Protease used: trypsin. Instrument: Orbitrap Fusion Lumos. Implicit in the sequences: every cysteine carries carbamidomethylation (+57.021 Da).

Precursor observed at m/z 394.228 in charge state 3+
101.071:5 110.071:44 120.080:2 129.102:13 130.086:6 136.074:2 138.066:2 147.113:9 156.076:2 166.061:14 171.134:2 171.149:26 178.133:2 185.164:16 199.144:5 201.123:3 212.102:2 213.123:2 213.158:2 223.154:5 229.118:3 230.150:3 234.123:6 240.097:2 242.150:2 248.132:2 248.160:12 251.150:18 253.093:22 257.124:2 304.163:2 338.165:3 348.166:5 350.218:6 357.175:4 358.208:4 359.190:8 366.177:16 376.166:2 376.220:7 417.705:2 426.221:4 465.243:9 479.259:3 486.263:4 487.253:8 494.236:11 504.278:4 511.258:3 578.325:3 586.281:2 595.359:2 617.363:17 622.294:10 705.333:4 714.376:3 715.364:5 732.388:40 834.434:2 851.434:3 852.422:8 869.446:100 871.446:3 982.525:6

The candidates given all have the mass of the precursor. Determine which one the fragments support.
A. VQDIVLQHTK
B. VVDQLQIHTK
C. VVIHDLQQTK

C.

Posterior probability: 99%
Interpreted peaks: Q immonium (101.071) | H immonium (110.071) | y1-H2O (129.102) | y1-NH3 (130.086) | y1 (147.113) | a2 (171.149) | internal VI-CO (185.164) | b2 (199.144) | internal DL-CO (201.123) | internal VI (213.158) | internal IH-CO (223.154) | internal DL (229.118) | y2-H2O (230.150) | internal LQ (242.150) | y2 (248.160) | internal IH (251.150) | internal HD (253.093) | internal QQ (257.124) | internal VIH (350.218) | internal DLQ (357.175) | y3-H2O (358.208) | y3-NH3 (359.190) | internal IHD (366.177) | y3 (376.220) | y7-H2O++ (426.221) | internal VIHD (465.243) | internal IHDL (479.259) | y4-H2O (486.263) | y4-NH3 (487.253) | internal HDLQ (494.236) | y4 (504.278) | y5 (617.363) | y6-H2O (714.376) | y6-NH3 (715.364) | y6 (732.388) | y7-H2O (851.434) | y7-NH3 (852.422) | y7 (869.446) | y8 (982.525)